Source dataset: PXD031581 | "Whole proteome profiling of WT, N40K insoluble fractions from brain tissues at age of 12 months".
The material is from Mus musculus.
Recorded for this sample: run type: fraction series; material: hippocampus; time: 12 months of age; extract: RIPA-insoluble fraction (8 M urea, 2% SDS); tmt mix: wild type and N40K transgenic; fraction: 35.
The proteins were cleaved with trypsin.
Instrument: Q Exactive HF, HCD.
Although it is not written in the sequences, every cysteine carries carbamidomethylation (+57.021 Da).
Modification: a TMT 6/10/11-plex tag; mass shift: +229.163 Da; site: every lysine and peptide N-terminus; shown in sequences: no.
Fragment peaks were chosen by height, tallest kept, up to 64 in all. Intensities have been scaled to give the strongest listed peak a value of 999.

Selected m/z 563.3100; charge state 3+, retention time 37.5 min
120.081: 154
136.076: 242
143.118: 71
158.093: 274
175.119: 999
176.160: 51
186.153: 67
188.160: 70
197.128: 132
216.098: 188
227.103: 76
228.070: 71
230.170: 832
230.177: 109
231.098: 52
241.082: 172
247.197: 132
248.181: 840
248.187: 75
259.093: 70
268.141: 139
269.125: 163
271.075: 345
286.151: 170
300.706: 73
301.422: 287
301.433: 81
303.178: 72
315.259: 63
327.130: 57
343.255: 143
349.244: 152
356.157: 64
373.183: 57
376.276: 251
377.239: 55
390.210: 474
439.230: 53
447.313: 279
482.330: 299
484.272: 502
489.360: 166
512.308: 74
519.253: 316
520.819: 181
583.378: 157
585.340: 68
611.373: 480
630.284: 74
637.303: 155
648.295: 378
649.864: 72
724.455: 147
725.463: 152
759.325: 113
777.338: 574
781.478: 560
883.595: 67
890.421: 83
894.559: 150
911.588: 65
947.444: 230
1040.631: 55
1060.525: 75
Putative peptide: IRELGIEEESQR
Probability correct: 0.99
Other contenders: -
Mods: only the fixed ones
Molecular formula: C68[13C]4H123N20[15N]O25
Monoisotopic mass: 1686.9104 Da
Precursor error: -1.3 ppm
Matched intensity: 59%
Backbone bonds with an ion: 10 of 11
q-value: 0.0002
From protein: Coiled-coil domain containing 170 (Ccdc170, D3YXL0)
Order not fixed by the main ion series: R2-E3
Interpreted peaks: 158.093 [y1-NH3], 175.119 [y1], 216.098 [int(SQ)], 230.170 [cleaved tag], 231.098 [int(EE-CO)], 241.082 [int(EE-H2O)], 259.093 [int(EE)], 286.151 [y2-NH3], 303.178 [y2], 315.259 [a1], 343.255 [b1], 373.183 [y3-NH3], 390.210 [y3], 482.330 [b2-NH3], 512.308 [b7-NH3++], 519.253 [y4], 520.819 [b7++], 585.340 [b8++], 611.373 [b3-NH3], 630.284 [y5-H2O], 648.295 [y5], 649.864 [b9++], 724.455 [b4-NH3], 759.325 [y6-H2O], 777.338 [y6], 781.478 [b5-NH3], 883.595 [a6], 890.421 [y7], 894.559 [b6-NH3], 911.588 [b6], 947.444 [y8], 1040.631 [b7], 1060.525 [y9]